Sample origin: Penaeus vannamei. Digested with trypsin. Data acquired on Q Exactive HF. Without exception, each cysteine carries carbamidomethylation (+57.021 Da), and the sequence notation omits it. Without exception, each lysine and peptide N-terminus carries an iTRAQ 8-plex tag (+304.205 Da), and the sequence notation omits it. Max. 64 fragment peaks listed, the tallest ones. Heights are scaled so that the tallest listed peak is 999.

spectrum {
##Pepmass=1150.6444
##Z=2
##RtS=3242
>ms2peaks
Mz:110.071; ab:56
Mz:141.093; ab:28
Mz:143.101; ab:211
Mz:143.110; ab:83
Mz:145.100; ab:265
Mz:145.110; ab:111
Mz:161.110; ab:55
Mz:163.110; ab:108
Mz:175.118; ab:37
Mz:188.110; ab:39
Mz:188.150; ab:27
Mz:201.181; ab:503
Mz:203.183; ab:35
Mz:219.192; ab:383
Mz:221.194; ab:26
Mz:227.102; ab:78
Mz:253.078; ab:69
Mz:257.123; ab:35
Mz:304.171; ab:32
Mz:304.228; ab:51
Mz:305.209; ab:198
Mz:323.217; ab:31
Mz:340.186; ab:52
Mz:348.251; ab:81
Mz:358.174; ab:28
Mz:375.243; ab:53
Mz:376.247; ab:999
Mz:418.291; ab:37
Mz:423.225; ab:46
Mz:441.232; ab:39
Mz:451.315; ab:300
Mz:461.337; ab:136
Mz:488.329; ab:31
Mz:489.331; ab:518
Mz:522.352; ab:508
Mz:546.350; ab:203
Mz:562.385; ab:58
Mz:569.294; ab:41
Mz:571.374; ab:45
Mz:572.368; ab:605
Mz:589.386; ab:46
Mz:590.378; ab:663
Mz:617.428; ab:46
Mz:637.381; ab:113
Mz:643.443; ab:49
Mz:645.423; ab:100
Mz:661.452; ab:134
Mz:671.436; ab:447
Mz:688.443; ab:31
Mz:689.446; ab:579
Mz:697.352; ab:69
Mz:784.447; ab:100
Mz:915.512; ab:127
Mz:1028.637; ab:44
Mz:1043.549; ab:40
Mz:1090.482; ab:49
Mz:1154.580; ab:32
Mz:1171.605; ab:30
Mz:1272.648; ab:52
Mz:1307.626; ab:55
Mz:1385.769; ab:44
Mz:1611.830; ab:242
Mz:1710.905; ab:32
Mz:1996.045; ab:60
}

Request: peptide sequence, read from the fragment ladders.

The precursor at m/z 1150.6444, charge 2+, has a neutral mass of 2299.274 Da.

Starting from water plus a proton (19.018), the y series reads from the C-terminus:
y1 451.315: +432.297 = K(+304.21)
y2 522.352: +71.037 = A
y3 637.381: +115.029 = D
y4 784.447: +147.066 = F
y6 1043.549: +259.102 = perhaps C(+57.02) + V, or M + Q (order unknown)
y7 1171.605: +128.056 = Q
y8 1272.648: +101.043 = T
y? 1611.830: +339.182 = residues left unassigned
y? 1710.905: +99.075 = V
Beyond the last y ion, up to the whole peptide (MH+): 589.38 = residues left unassigned

b ions: N-terminus first, starting mass one proton (1.007):
b1 376.247: +375.240 = A with the terminal +304.21
b2 489.331: +113.084 = L/I
b3 590.378: +101.047 = T
b4 689.446: +99.068 = V
b? 1028.637: +339.191 = residues left unassigned

Sequence with mass gaps: ALTV(339.191 Da)TQ(259.102 Da)FDAK. L is written for L/I.

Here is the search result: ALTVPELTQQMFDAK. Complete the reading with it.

339.191 = PEL (calculated 339.179)
259.102 = QM (calculated 259.099)
Calculated mass 2299.271 Da; observed 2299.274 Da.

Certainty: 0.99
Fragment assignments: 227.102 [PE internal]; 257.123 [QQ internal]; 305.209 [cleaved tag]; 340.186 [PEL internal]; 348.251 [a1]; 376.247 [b1]; 441.232 [PELT internal]; 451.315 [y1]; 461.337 [a2]; 489.331 [b2]; 522.352 [y2]; 562.385 [a3]; 569.294 [PELTQ internal]; 572.368 [b3-H2O]; 590.378 [b3]; 637.381 [y3]; 661.452 [a4]; 671.436 [b4-H2O]; 689.446 [b4]; 697.352 [PELTQQ internal]; 784.447 [y4]; 1028.637 [b7]; 1043.549 [y6]; 1154.580 [y7-NH3]; 1171.605 [y7]; 1272.648 [y8]; 1385.769 [b10]; 1611.830 [y11]; 1710.905 [y12]